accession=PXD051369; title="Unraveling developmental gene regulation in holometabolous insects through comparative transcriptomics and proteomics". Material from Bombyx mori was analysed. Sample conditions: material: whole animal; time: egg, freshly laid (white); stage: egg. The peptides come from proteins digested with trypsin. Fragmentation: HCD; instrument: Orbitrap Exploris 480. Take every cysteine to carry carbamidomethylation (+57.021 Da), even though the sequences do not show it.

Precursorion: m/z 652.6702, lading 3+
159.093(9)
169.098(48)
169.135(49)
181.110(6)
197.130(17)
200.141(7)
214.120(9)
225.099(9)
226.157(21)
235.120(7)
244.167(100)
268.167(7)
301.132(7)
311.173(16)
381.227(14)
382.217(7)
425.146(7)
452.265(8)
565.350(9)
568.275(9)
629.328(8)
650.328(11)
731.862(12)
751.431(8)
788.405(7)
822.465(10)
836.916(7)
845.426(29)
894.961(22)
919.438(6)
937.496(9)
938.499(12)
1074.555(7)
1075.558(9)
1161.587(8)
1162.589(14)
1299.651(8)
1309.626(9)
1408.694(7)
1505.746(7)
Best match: APVNLYHSHDAWLAHPK (very high)
Formula: C91H130N26O23
Calculated monoisotopic mass: 1954.9802 Da
Intensity explained: 66%
Cleavages seen: 11 of 16
From protein: Egg-specific protein (693022, Q17219)
Precursor neutral mass: 1954.989 Da
Residues the ladder does not order: A1-P2, N4-H7, P16-K17
Annotation: 159.093 W immonium, 169.098 b2, 169.135 int. PV-CO, 197.130 int. PV, 214.120 int. VN, 225.099 int. HS, 226.157 y2-H2O, 235.120 int. HP, 244.167 y2, 268.167 b3, 301.132 int. YH, 311.173 int. PVN, 381.227 y3, 452.265 y4, 565.350 y5, 751.431 y6, 822.465 y7, 937.496 y8, 1074.555 y9, 1075.558 y9 isotope, 1161.587 y10